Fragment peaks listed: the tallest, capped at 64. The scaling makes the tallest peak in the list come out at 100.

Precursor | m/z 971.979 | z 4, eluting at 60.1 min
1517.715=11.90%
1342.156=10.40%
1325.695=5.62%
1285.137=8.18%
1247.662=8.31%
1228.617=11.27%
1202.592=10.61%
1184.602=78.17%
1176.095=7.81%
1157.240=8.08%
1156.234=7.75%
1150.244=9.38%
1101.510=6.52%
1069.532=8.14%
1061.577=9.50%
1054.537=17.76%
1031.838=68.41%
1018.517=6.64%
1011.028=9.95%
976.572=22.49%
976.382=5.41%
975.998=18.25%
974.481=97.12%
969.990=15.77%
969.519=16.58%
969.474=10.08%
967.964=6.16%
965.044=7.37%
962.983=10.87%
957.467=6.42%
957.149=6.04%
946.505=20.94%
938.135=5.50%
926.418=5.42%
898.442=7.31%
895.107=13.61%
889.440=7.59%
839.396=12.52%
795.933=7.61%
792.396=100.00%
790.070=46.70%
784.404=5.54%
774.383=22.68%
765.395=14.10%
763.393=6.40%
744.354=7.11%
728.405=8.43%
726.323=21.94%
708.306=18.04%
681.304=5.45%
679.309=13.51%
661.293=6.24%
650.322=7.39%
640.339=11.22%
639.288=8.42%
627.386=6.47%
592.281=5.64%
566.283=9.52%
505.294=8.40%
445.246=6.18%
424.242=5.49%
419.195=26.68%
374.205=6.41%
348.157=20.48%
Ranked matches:
1. SLM[Oxidation]APYLPQGGAGGGGSPYSEGGALYALGLIHAN[Deamidated]HGEGIK (confidence 70%)
Matched peaks:
640.339: y6
946.505: y19++
1011.028: y20++
1054.537: y21++
1184.602: y23++
790.070: y23+++
1285.137: y26++
1342.156: y28++
895.107: y28+++
1031.838: y33+++
1069.532: y34+++
1156.234: y36+++
348.157: b3
419.195: b4
679.309: b6
792.396: b7
889.440: b8
1202.592: b12
1517.715: b17
1176.095: y23-NH3++
661.293: b6-H2O
774.383: b7-H2O
374.205: internal-PYL
445.246: internal-APYL

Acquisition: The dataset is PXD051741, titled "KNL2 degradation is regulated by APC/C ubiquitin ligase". The biological material was derived from Arabidopsis thaliana. The sample: extract: IgG bead affinity purification, in-gel tryptic digest. The peptides result from digestion with trypsin. What were the spectra measured on? maXis.